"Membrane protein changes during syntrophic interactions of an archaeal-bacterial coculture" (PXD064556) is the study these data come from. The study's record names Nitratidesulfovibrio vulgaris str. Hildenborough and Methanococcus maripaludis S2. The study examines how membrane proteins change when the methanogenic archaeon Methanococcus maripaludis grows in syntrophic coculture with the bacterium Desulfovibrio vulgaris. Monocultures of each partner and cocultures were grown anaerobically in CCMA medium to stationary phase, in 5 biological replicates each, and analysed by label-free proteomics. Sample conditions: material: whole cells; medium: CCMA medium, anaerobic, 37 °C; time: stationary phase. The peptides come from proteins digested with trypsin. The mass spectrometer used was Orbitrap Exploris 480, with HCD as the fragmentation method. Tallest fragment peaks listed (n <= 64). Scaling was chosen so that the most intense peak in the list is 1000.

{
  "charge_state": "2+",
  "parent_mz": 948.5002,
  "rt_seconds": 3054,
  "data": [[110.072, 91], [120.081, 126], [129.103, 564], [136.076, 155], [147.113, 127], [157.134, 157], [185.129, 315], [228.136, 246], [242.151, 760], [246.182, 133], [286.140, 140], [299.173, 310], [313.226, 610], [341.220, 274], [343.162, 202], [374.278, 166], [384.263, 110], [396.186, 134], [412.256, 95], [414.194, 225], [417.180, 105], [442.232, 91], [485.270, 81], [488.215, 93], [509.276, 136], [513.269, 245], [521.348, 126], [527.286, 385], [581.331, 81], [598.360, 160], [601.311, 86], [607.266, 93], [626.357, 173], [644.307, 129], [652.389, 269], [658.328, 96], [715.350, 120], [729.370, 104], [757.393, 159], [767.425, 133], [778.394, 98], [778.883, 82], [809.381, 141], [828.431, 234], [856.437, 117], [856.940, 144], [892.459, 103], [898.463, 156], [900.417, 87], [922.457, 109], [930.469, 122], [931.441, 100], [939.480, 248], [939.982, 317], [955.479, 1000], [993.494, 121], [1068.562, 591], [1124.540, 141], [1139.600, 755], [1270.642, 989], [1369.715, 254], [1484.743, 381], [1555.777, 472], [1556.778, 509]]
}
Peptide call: IAGVADVMALGMDMFKVK
Chance of being right: 99%
Mods: none
Molecular formula: C84H142N20O23S3
Calculated mass: 1894.9719 Da
Bonds covered: 16 of 17
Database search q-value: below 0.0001
From protein: inorganic diphosphatase (ppaC, Q72BJ9)
Residues whose order the peaks leave open: I1-A2
Peak identities: 147.113 y1, 246.182 y2, 374.278 y3, 521.348 y4, 652.389 y5, 767.425 y6, 898.463 y7, 955.479 y8, 1068.562 y9, 1139.600 y10, 1270.642 y11, 1369.715 y12, 1484.743 y13, 1555.777 y14, 778.394 y14++, 856.437 y16++, 185.129 b2, 242.151 b3, 341.220 b4, 412.256 b5, 527.286 b6, 626.357 b7, 757.393 b8, 828.431 b9, 129.103 y1-H2O, 509.276 b6-H2O, 157.134 a2, 313.226 a4, 384.263 a5, 598.360 a7, 939.982 prec-NH3++, 228.136 int. AGV, 286.140 int. VAD, 299.173 int. AGVA, 343.162 int. GVAD, 417.180 int. ADVM, 120.081 imm(F), 856.940 y16++ M+1, 1556.778 y14 M+1